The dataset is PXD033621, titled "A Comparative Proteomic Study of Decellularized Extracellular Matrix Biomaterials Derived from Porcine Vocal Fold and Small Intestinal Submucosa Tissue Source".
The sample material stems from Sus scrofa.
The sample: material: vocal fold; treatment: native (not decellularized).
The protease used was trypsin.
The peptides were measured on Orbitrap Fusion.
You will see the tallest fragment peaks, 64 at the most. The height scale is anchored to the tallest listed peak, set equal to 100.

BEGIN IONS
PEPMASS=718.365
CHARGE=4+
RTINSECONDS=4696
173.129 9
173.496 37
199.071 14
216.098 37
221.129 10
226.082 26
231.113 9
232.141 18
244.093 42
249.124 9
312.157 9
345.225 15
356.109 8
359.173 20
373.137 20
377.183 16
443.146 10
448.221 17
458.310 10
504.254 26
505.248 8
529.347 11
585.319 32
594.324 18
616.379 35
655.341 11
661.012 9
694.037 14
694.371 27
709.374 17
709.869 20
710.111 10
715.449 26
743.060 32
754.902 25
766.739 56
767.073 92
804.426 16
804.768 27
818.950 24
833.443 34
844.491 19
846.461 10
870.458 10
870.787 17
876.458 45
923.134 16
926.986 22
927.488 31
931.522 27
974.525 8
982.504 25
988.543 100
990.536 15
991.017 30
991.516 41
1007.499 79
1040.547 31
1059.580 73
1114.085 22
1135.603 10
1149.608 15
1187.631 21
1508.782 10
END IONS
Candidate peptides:
1. NEESLAFVQTDKPIYKPEQTVMFR (0.99)
Formula: C129H200N32O40S
Calculated monoisotopic mass: 2869.4320 Da
Backbone bonds with an ion: 13 of 23
Observed mass: 2869.431 Da
Residues whose order the peaks leave open: N1-E2, P13-Y15, P17-R24
Peak annotations: 1007.499 = y8 | 504.254 = y8^2+ | 1135.603 = y9 | 754.902 = y12^2+ | 818.950 = y13^2+ | 876.458 = y14^2+ | 926.986 = y15^2+ | 991.017 = y16^2+ | 661.012 = y16^3+ | 1040.547 = y17^2+ | 694.037 = y17^3+ | 1114.085 = y18^2+ | 743.060 = y18^3+ | 1149.608 = y19^2+ | 766.739 = y19^3+ | 804.426 = y20^3+ | 833.443 = y21^3+ | 244.093 = b2 | 373.137 = b3 | 982.504 = y16-NH3^2+ | 226.082 = b2-H2O | 356.109 = b3-NH3 | 443.146 = b4-NH3 | 216.098 = a2 | 694.371 = y17^3+ 13C | 767.073 = y19^3+ 13C | 804.768 = y20^3+ 13C | 927.488 = y15^2+ 13C | 991.516 = y16^2+ 13C